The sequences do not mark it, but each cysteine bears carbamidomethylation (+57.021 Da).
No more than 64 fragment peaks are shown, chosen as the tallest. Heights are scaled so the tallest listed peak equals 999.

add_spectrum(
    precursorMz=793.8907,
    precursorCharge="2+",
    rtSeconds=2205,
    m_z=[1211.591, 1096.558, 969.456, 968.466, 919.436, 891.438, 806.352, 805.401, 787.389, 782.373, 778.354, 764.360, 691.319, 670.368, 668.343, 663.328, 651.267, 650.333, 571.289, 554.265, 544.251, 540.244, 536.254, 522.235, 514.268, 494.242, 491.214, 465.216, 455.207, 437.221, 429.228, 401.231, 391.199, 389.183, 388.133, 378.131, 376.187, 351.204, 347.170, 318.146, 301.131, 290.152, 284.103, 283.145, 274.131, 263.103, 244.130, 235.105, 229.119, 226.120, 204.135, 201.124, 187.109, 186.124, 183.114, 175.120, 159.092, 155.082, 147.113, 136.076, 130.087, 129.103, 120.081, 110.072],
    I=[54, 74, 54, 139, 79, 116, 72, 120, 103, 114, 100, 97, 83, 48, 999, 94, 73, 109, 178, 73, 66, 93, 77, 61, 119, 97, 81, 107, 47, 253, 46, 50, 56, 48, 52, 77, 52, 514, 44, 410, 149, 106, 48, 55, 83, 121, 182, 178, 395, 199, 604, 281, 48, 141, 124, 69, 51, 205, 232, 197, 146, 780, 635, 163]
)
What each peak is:
- y1 +K, 147.11
- y2 +G, 204.14
- y3 +F, 351.20
- y4 +Y, 514.27
- y5 +G, 571.29
- y6 +P, 668.34
- y7 +H, 805.40
- y8 +Y, 968.47
- y9 +K, 1096.56
- y10 +D, 1211.59
- b2 +IN[+0.9840], 229.12
- b3 +F, 376.19
- b4 +D, 491.21
- b6 +KY, 782.37
- b7 +H, 919.44
- y1-H2O, 129.10
- y1-NH3, 130.09
- y2-H2O, 186.12
- y2-NH3, 187.11
- y5-NH3, 554.27
- b6-H2O, 764.36
- a2, 201.12
- a7, 891.44
- internal-PG, 155.08
- internal-DK, 244.13
- internal-N[+0.9840]F, 263.10
- internal-YH, 301.13
- internal-PGY, 318.15
- internal-N[+0.9840]FD, 378.13
- internal-FDK, 391.20
- internal-KYH, 429.23
- internal-YHPG, 455.21
- internal-PGYF, 465.22
- internal-PGYFG, 522.24
- internal-DKYH, 544.25
- H immonium, 110.07
- F immonium, 120.08
- Y immonium, 136.08
Proposed sequence: IN[+0.9840]FDKYHPGYFGK (98%)
Modified residues: deamidation on N2
Theoretical neutral mass: 1585.7565 Da
Precursor mass error: +6.5 ppm
Species: Homo sapiens
Measured neutral mass: 1585.767 Da
Order not fixed by the main ion series: I1-N2

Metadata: Material from Homo sapiens was analysed. The peptides result from digestion with trypsin. The peptide ions were fragmented by HCD; the mass spectrometer was LTQ Orbitrap Elite.